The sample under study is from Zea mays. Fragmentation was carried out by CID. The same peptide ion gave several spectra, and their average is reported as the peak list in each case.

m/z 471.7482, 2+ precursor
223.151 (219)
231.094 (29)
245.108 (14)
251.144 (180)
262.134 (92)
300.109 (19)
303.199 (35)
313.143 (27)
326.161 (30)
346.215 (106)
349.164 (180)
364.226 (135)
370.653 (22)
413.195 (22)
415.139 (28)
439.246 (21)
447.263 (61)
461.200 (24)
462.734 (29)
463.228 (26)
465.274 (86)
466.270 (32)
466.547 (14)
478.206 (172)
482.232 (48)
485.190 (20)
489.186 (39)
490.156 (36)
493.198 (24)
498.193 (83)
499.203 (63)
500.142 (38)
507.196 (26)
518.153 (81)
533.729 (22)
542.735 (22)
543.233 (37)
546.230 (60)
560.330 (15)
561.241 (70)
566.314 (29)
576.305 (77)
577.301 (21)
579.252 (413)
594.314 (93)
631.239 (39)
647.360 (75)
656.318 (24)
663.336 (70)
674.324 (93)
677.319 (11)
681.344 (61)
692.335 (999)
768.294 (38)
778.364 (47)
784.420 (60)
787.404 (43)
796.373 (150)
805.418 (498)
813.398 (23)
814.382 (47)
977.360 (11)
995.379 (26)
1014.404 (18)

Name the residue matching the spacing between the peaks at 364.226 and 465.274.
Observed difference: 101.048. Matching residue: threonine (T). Residue mass: 101.048.

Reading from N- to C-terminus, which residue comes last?
Lysine [K].

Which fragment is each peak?
- 262.134: y2
- 349.164: y3
- 478.206: y4
- 579.252: y5
- 692.335: y6
- 805.418: y7
- 251.144: b2
- 364.226: b3
- 465.274: b4
- 594.314: b5
- 681.344: b6
- 796.373: b7
- 245.108: y2-NH3
- 231.094: y4-NH3 2+
- 561.241: y5-H2O
- 674.324: y6-H2O
- 787.404: y7-H2O
- 346.215: b3-H2O
- 447.263: b4-H2O
- 576.305: b5-H2O
- 663.336: b6-H2O
- 778.364: b7-H2O
- 223.151: a2
- 566.314: a5
- 462.734: p-H2O 2+
- 463.228: p-NH3 2+
- 466.270: b4 M+1
- 577.301: b5-H2O M+1

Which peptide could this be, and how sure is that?
HIITESDK
Confidence in the match: near certain, 99%
Runners-up: none

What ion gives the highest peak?
Identity of m/z 692.335: y6 - the last 6 residues (ITESDK), charge 1+.

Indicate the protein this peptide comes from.
Glycolate oxidase 1 (GO1, A0A3L6E0R4), residues 354 to 361.